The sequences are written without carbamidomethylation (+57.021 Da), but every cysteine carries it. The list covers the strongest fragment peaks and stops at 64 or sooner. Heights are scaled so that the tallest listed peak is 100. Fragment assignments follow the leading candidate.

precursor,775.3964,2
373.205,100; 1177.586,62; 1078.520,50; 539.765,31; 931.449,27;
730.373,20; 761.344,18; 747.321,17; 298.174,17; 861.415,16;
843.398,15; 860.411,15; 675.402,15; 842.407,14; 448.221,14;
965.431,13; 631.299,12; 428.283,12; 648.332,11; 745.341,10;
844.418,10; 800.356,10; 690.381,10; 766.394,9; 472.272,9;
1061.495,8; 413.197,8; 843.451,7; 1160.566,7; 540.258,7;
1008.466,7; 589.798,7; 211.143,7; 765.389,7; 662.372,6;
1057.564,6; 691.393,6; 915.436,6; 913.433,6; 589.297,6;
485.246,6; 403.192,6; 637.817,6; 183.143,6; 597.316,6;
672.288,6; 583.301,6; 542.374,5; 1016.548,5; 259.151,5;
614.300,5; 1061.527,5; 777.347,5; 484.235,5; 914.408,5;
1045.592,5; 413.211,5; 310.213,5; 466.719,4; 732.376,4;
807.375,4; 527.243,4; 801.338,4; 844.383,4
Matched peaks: {"y(4)": 373.205, "y(5)": 472.272, "y(7)": 690.381, "b(4)": 448.221, "b(7)": 761.344, "b(8)": 860.411, "b(9)": 931.449, "b(10)": 1078.520, "b(11)": 1177.586, "b(8)-H2O": 842.407, "b(9)-H2O": 913.433, "b(10)-NH3": 1061.495, "b(11)-NH3": 1160.566, "parent-H2O²⁺": 766.394, "internal PI": 211.143, "internal PIS": 298.174, "internal VPI": 310.213, "b(8) M+1": 861.415}
What it could be:
1. IGYNPDTVAFVPISG (confidence 90%)
Precursor mass error: -2.7 ppm
Matched intensity: 52%
Backbone bonds with an ion: 6 of 14
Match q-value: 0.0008
Cleavage: one end was not made by the enzyme

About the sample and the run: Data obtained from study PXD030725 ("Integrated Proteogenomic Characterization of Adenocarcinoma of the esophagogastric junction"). The biological source of the sample is Homo sapiens. The sample: material: esophagogastric junction tissue. Enzymatic digestion was performed using trypsin. Measured on autoflex.